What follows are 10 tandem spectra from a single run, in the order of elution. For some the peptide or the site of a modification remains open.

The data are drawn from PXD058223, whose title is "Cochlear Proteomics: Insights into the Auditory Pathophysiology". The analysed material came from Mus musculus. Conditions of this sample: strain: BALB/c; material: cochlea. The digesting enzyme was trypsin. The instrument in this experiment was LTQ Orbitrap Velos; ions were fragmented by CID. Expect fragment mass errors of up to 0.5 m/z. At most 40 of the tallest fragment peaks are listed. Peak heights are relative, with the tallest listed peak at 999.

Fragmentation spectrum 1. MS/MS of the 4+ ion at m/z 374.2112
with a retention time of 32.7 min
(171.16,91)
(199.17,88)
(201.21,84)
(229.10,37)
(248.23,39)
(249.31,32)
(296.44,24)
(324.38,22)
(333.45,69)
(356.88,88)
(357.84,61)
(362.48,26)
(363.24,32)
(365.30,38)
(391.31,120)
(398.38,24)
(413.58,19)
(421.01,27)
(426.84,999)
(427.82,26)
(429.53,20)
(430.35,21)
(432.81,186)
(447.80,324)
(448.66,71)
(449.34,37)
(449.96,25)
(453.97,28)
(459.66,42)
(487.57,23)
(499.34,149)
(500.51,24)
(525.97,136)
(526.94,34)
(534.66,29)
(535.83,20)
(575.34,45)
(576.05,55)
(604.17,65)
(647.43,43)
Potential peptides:
- VVAGVATALAH[Carbamidomethyl]KYH | 20%
- VVAGVATALAHKYH[Carbamidomethyl] | 20%
Ions assigned for the first candidate:
- 499.34: y8^2+
- 432.81: y12^3+
- 199.17: b2
- 525.97: y9-H2O^2+
- 171.16: a2
- 356.88: y5^2+ or y9^3+
- 426.84: y12-H2O^3+ or b10^2+

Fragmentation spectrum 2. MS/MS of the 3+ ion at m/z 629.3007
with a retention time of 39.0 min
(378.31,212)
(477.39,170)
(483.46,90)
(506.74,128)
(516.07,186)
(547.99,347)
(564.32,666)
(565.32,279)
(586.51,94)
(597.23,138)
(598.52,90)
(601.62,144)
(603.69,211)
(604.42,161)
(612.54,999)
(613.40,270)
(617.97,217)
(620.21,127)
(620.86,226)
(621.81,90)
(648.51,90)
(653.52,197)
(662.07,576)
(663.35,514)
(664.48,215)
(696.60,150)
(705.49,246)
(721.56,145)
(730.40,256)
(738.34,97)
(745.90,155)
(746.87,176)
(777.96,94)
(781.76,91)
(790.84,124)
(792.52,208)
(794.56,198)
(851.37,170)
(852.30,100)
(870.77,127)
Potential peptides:
- ANLMH[Carbamidomethyl]NLGGEEVSVAC[Carbamidomethyl]K | 45%
- [Carbamidomethyl]-ANLMHNLGGEEVSVAC[Carbamidomethyl]K | 20%
- ANLM[Carbamidomethyl]HNLGGEEVSVAC[Carbamidomethyl]K | 10%
Ions assigned for the first candidate:
- 378.31: y3
- 477.39: y4
- 564.32: y5
- 663.35: y6
- 792.52: y7
- 794.56: y14^2+
- 738.34: b6
- 483.46: b9^2+
- 547.99: b10^2+
- 612.54: b11^2+
- 662.07: b12^2+
- 705.49: b13^2+
- 870.77: b16^2+
- 851.37: b7 or y15^2+
- 565.32: y5 13C
- 664.48: y6 13C

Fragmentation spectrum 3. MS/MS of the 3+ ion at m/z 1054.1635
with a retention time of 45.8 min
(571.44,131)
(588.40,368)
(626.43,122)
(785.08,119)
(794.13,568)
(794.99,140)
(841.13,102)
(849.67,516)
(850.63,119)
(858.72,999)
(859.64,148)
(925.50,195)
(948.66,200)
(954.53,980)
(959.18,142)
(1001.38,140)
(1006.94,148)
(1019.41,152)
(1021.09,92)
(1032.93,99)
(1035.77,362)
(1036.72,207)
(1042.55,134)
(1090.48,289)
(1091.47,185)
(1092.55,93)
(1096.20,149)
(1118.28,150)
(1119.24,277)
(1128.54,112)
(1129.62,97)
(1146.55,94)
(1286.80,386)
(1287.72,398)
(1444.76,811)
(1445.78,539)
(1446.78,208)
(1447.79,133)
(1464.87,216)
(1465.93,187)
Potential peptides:
- GLEGPWERPPPLDEPQRDGNSEDQVEGR with an M+1 precursor | 85%
Stretches of unproven order: G1-E3, G4-W6, E7-R8, P11-D13, P15-D18, G19-D23, Q24-E26, G27-R28
Ions assigned:
- 588.40: y5
- 1090.48: y10
- 794.13: y14^2+
- 858.72: y15^2+
- 1021.09: y18^2+
- 1118.28: y20^2+
- 841.13: y22^3+
- 954.53: y25^3+
- 925.50: b8
- 1444.76: b13
- 1035.77: b18^2+
- 1286.80: b23^2+
- 1464.87: b26^2+
- 785.08: y14-H2O^2+
- 1091.47: y10 13C
- 1445.78: b13 13C

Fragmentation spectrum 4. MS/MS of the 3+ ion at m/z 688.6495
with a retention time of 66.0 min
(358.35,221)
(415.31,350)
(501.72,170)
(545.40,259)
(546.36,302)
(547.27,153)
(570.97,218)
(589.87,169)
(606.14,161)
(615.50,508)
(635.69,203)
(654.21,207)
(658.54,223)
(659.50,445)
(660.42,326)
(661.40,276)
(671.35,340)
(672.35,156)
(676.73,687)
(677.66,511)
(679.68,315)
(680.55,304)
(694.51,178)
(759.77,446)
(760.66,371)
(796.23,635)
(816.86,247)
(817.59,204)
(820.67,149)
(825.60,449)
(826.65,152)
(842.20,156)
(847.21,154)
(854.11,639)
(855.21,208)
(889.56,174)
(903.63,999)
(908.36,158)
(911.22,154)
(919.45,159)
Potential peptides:
- [Carbamidomethyl]-YFDSFGDLSSASAIMGNPK | 20%
- YFDSFGD[Carbamidomethyl]LSSASAIMGNPK | 10%
- YFD[Carbamidomethyl]SFGDLSSASAIMGNPK | 5%
Ions assigned for the first candidate:
- 358.35: y3
- 415.31: y4
- 546.36: y5
- 659.50: y6
- 817.59: y8
- 889.56: b7
- 545.40: b9^2+
- 759.77: b14^2+
- 825.60: b15^2+
- 854.11: b16^2+
- 911.22: b17^2+
- 615.50: b11-H2O^2+
- 694.51: b13-H2O^2+

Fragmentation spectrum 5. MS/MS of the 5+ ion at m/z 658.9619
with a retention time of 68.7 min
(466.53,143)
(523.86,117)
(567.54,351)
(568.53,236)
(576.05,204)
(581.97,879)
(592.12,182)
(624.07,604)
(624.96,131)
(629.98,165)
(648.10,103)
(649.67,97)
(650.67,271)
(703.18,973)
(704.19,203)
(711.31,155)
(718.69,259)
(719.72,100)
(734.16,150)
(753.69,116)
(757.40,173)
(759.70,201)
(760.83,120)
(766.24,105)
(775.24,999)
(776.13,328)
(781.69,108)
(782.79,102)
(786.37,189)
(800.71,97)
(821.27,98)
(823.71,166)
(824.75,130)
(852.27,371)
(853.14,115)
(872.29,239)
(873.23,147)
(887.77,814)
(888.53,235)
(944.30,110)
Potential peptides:
- KVADALASAAGHLDDLPGALSALSDLHAH[Carbamidomethyl]KLR | 20%
- KVADALASAAGHLDDLPGALSALSDLH[Carbamidomethyl]AHKLR | 15%
Ions assigned for the first candidate:
- 466.53: y7^2+
- 567.54: y9^2+
- 624.07: y10^2+
- 703.18: y12^2+
- 872.29: y16^2+
- 581.97: y16^3+
- 775.24: b16^2+
- 852.27: b18^2+
- 887.77: b19^2+
- 944.30: b20^2+
- 823.71: b17^2+ or y15^2+

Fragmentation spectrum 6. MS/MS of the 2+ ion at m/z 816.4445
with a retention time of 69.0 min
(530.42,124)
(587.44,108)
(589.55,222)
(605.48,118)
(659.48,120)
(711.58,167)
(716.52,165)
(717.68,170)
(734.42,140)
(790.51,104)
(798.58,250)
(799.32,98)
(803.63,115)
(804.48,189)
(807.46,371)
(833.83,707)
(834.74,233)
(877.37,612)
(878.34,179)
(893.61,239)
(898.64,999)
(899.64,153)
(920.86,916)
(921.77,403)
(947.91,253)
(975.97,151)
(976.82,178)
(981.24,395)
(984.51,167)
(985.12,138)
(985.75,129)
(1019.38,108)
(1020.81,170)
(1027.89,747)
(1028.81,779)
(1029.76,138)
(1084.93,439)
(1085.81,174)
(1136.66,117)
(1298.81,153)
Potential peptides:
- E[Carbamidomethyl]FTGLEPIVSDVIR | 20%
- [Carbamidomethyl]-EFTGLEPIVSDVIR | 5%
Ions assigned for the first candidate:
- 589.55: y5
- 898.64: y8
- 1027.89: y9
- 1298.81: y12
- 605.48: b5
- 734.42: b6
- 587.44: b5-H2O
- 716.52: b6-H2O
- 807.46: precursor-H2O^2+
- 899.64: y8 13C

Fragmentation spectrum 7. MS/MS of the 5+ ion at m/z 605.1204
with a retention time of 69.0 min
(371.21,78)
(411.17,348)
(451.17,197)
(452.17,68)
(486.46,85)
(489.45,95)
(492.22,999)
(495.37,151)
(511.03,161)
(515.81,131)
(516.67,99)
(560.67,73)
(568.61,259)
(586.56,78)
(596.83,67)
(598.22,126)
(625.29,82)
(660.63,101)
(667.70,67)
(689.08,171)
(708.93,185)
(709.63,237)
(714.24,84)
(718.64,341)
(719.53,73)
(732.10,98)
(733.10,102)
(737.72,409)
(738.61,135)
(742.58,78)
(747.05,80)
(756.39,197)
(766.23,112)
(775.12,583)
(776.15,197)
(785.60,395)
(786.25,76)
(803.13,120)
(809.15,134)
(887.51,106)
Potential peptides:
- KVADALASAAGHLDDLPGALSALSDLH[Carbamidomethyl]AHK | 10%
- KVADALASAAGHLDDLPGALSALSDLHAH[Carbamidomethyl]K | 10%
- KVADALASAAGHLDDLPGALSALSD[Carbamidomethyl]LHAHK | 10%
Ions assigned for the first candidate:
- 489.45: y8^2+
- 689.08: y13^2+
- 737.72: y14^2+
- 708.93: y20^3+
- 598.22: b6
- 756.39: b8
- 718.64: b15^2+
- 775.12: b16^2+
- 887.51: b19^2+
- 660.63: y12^2+ or b14^2+

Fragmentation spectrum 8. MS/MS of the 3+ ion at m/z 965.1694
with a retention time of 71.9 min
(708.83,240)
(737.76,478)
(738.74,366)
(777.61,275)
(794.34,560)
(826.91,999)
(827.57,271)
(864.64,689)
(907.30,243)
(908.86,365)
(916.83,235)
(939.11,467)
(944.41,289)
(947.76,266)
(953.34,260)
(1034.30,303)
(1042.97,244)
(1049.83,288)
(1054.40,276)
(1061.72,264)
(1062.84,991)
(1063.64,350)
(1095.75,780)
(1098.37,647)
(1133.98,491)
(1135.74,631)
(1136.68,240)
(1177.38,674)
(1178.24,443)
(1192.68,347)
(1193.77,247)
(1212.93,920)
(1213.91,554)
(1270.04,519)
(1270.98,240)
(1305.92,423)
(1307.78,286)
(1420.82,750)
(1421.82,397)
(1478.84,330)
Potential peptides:
- VADALASAAGHLDDLPGALSALSDLH[Carbamidomethyl]AHK | 35%
- VADALASAAGHLDDLPGALSALSDLHAH[Carbamidomethyl]K | 20%
- VADALASAAGHLDDLPGALSALSD[Carbamidomethyl]LHAHK | 15%
Ions assigned for the first candidate:
- 777.61: y6
- 864.64: y7
- 1135.74: y10
- 737.76: y14^2+
- 794.34: y15^2+
- 1034.30: y19^2+
- 1062.84: y20^2+
- 708.83: y20^3+
- 1098.37: y21^2+
- 1133.98: y22^2+
- 1177.38: y23^2+
- 1212.93: y24^2+
- 827.57: b10
- 1192.68: b13
- 1307.78: b14
- 1420.82: b15
- 1305.92: b27^2+
- 916.83: b28^3+
- 908.86: y27^3+ or y17^2+
- 1136.68: y10 13C
- 1193.77: b13 13C
- 1421.82: b15 13C

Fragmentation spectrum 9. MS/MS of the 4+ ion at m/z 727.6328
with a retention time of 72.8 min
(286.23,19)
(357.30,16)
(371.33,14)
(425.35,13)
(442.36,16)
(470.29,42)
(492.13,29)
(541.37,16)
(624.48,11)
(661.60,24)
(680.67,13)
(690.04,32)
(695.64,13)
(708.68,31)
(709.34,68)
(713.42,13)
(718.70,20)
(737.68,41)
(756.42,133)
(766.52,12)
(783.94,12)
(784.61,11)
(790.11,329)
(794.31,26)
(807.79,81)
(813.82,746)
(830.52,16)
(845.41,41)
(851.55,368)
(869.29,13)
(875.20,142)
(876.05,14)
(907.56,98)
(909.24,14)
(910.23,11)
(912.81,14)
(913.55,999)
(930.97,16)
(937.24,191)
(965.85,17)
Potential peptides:
- IADALASAAGHLDDLPGALSALSDLH[Carbamidomethyl]AHK | 20%
- IADALASAAGHLDDLPGALSALSDLHAH[Carbamidomethyl]K | 20%
- IADALASAAGHLDDLPGALSALSD[Carbamidomethyl]LHAHK | 20%
Ions assigned for the first candidate:
- 737.68: y14^2+
- 492.13: y14^3+
- 794.31: y15^2+
- 851.55: y16^2+
- 690.04: y19^3+
- 661.60: b14^2+
- 756.42: a9 or y22^3+

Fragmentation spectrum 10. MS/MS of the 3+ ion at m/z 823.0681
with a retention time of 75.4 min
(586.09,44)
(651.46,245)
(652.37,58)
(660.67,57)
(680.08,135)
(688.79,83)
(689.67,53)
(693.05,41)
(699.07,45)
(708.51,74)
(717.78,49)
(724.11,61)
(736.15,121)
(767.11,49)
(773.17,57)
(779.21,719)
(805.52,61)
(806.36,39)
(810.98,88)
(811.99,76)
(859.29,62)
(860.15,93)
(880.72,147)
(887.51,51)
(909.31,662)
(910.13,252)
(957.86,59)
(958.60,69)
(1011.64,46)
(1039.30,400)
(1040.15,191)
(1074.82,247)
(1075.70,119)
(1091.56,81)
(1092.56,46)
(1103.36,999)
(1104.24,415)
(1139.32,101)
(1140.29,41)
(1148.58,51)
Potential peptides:
- [Carbamidomethyl]-TFFAHFPLGSTLGFHVPYQED | 25%
- TFFAH[Carbamidomethyl]FPLGSTLGFHVPYQED | 10%
Ions assigned for the first candidate:
- 651.46: y5
- 1091.56: y9
- 717.78: b13^2+
- 909.31: b16^2+
- 957.86: b17^2+
- 1039.30: b18^2+
- 1103.36: b19^2+
- 736.15: b19^3+
- 779.21: b20^3+
- 680.08: b12-H2O^2+
- 688.79: b12^2+ or y12-NH3^2+
- 652.37: y5 13C
- 1092.56: y9 13C